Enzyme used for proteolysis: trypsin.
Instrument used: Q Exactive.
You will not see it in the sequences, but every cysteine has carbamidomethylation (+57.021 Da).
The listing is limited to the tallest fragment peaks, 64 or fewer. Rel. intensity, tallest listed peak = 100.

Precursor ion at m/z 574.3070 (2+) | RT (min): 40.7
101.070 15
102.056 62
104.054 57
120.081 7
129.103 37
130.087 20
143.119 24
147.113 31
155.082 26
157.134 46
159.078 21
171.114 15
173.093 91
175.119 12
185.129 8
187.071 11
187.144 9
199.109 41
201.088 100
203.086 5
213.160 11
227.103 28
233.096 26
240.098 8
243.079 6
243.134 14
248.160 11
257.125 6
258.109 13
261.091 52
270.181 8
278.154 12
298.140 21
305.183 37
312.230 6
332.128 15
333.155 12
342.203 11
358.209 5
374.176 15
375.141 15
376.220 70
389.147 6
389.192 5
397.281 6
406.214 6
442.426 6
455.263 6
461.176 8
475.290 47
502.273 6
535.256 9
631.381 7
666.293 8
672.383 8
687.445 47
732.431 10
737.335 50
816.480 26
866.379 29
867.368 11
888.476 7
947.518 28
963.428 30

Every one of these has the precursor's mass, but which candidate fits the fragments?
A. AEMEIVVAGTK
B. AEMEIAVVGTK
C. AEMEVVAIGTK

Best fit: A
Matched b and y ion counts: 11 for A, 9 for B and 9 for C.

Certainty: 0.99
Peak annotations:
201.088	b2
173.093	a2
376.220	y4
102.056	imm. E
104.054	imm. M
261.091	internal-EM
687.445	y7
475.290	y5
129.103	y1-18
305.183	y3
147.113	y1
947.518	y9
816.480	y8
233.096	internal-EM-28
143.119	internal-VA-28
159.078	internal-GT
130.087	y1-17
171.114	internal-VA
374.176	internal-MEI
332.128	b3
243.134	internal-EI
248.160	y2
213.160	internal-IV
342.203	internal-EIV
461.176	b4
270.181	internal-VVA
312.230	internal-IVV
243.079	internal-EM-18
358.209	y4-18
Apparently also in the isolation window: ALPEAMEQMK (2+), giving b2 185.129, y2 278.154, y3 406.214, y4 535.256, y5 666.293, y6 737.335, y7 866.379, y8 963.428